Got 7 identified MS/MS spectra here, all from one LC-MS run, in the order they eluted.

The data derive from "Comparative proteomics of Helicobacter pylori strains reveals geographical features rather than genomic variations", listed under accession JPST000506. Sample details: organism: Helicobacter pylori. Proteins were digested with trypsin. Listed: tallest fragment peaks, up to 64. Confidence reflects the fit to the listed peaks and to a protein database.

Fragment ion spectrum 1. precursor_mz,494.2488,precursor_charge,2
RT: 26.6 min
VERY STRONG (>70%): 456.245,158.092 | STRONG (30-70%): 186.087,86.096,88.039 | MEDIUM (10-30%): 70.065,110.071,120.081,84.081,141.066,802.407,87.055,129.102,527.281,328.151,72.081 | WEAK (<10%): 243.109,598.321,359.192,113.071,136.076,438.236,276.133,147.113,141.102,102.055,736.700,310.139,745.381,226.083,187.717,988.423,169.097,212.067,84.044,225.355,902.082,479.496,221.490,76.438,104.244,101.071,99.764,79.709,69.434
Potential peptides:
* NAGFAAPPDK [0.99]
Monoisotopic mass: 986.4821 Da
Ion assignments: 70.065: imm. P | 84.081: imm. K-NH3 | 87.055: a1 | 88.039: imm. D | 120.081: imm. F | 129.102: y1-H2O | 141.102: int(AP-CO) | 147.113: y1 | 158.092: a2 | 169.097: int(AP) | 186.087: b2 | 226.083: b3-NH3 | 243.109: b3 | 276.133: int(AGF) | 310.139: int(PPD) | 359.192: y3 | 438.236: y4-H2O | 456.245: y4 | 527.281: y5 | 598.321: y6 | 745.381: y7 | 802.407: y8

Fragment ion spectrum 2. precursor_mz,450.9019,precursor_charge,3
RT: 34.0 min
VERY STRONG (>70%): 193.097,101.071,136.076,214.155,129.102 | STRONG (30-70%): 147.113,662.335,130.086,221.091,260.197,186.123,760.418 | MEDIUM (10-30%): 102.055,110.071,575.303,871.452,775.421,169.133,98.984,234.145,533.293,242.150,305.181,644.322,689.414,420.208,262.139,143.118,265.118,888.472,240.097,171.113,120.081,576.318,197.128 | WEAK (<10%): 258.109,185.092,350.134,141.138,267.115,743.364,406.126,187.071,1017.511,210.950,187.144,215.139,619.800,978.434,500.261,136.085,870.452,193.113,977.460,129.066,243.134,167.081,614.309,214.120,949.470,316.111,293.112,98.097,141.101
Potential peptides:
* IGYEQGKGEELK [0.99]
Monoisotopic mass: 1349.6827 Da
Ion assignments: 101.071: imm. Q | 102.055: imm. E | 129.102: y1-H2O | 130.086: y1-NH3 | 136.076: imm. Y | 143.118: a2 | 147.113: y1 | 171.113: b2 | 260.197: y2 | 316.111: int(GEE) | 350.134: int(GYE) | 500.261: y9-H2O++ | 575.303: y5 | 760.418: y7 | 871.452: y8-NH3 | 888.472: y8 | 1017.511: y9

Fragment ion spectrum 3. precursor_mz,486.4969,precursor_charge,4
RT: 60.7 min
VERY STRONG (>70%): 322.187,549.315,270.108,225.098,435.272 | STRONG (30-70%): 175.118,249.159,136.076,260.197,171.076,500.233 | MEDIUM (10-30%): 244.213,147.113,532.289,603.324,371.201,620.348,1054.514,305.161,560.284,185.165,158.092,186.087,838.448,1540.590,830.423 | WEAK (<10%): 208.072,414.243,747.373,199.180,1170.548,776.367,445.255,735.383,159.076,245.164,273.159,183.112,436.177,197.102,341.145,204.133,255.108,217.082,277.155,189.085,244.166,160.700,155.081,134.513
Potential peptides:
* SHKKEEVSEPGDANIFR [0.99]
Monoisotopic mass: 1941.9545 Da
Ion assignments: 155.081: int(PG) | 158.092: y1-NH3 | 175.118: y1 | 186.087: int(AN) | 189.085: int(SE-CO) | 197.102: a2 | 217.082: int(SE) | 225.098: b2 | 270.108: int(PGD) | 305.161: y2-NH3 | 322.187: y2 | 341.145: int(PGDA) | 435.272: y3 | 532.289: y4-NH3 | 549.315: y4 | 603.324: y5-NH3 | 620.348: y5 | 735.383: y6 | 838.448: b7 | 1054.514: b9

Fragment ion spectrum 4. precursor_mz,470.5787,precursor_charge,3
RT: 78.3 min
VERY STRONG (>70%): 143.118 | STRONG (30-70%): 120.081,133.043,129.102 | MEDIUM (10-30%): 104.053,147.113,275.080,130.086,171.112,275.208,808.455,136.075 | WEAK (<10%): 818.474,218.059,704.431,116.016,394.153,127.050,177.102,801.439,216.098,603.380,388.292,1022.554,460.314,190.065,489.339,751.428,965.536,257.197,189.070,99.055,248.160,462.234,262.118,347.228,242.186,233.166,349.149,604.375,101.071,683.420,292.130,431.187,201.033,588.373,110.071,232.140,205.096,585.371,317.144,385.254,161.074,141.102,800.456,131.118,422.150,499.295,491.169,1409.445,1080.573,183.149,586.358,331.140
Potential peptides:
* GLC(cam)GGFNTNTIKK [0.99]
Monoisotopic mass: 1408.7133 Da
Ion assignments: 120.081: imm. F | 129.102: y1-H2O | 130.086: y1-NH3 | 133.043: imm. C(cam) | 143.118: a2 | 147.113: y1 | 171.112: b2 | 177.102: int(GF-CO) | 190.065: int(C(cam)G-CO) | 205.096: int(GF) | 216.098: int(NT) | 218.059: int(C(cam)G) | 242.186: int(IK) | 257.197: y2-H2O | 262.118: int(FN) | 275.080: int(C(cam)GG) | 275.208: y2 | 317.144: int(TNT) | 331.140: b3 | 388.292: y3 | 422.150: int(C(cam)GGF) | 431.187: int(NTNT) | 489.339: y4 | 585.371: y5-H2O | 586.358: y5-NH3 | 603.380: y5 | 704.431: y6 | 800.456: y7-H2O | 801.439: y7-NH3 | 818.474: y7 | 965.536: y8 | 1022.554: y9

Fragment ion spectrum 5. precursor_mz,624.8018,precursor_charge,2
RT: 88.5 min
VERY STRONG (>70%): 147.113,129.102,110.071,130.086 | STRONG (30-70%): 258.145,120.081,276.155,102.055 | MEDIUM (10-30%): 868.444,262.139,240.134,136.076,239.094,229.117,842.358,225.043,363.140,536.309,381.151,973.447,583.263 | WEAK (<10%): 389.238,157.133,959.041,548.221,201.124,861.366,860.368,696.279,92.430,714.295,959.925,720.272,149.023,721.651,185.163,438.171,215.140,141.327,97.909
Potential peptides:
* ENHGQFFIEK [0.99]
Monoisotopic mass: 1247.5935 Da
Ion assignments: 102.055: a1 | 110.071: imm. H | 120.081: imm. F | 129.102: y1-H2O | 130.086: y1-NH3 | 147.113: y1 | 258.145: y2-H2O | 276.155: y2 | 363.140: b3-H2O | 381.151: b3 | 389.238: y3 | 438.171: b4 | 536.309: y4 | 548.221: b5-H2O | 696.279: b6-NH3 | 842.358: b7-H2O | 860.368: b7 | 861.366: b7 isotope | 868.444: y7 | 973.447: b8

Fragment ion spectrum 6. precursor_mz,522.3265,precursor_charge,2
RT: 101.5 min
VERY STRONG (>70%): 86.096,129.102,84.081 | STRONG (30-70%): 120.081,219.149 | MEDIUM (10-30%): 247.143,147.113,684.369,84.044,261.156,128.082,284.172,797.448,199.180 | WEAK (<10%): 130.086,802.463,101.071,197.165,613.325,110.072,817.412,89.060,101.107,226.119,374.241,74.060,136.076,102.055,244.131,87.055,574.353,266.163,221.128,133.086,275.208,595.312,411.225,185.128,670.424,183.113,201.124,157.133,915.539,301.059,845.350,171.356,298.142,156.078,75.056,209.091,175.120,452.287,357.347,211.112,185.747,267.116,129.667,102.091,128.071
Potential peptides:
* KIEVSLLNK [0.99]
Monoisotopic mass: 1042.6386 Da
Ion assignments: 84.044: imm. E-H2O | 84.081: imm. K-NH3 | 86.096: imm. L/I | 87.055: imm. N | 101.107: a1 | 102.055: imm. E | 129.102: y1-H2O | 130.086: y1-NH3 | 147.113: y1 | 244.131: y2-NH3 | 261.156: y2 | 374.241: y3 | 452.287: b4-H2O | 574.353: y5 | 670.424: b6 | 802.463: y7 | 915.539: y8

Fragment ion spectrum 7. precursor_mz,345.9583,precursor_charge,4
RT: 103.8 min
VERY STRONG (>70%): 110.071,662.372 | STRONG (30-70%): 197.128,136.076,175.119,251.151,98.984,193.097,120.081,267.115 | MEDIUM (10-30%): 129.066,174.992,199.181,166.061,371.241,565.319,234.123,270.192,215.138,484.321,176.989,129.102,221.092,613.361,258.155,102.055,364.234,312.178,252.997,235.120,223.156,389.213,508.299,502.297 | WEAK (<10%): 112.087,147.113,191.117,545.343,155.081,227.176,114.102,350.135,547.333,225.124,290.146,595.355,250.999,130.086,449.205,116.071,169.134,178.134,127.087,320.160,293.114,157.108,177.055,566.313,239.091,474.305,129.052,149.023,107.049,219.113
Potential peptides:
* EIIILHPGPVHR [0.90]
Monoisotopic mass: 1379.8038 Da
Ion assignments: 102.055: a1 | 110.071: imm. H | 112.087: imm. R-NH3 | 157.108: y1-H2O | 175.119: y1 | 215.138: a2 | 225.124: b2-H2O | 312.178: y2 | 364.234: int(ILH) | 508.299: y4 | 565.319: y5 | 662.372: y6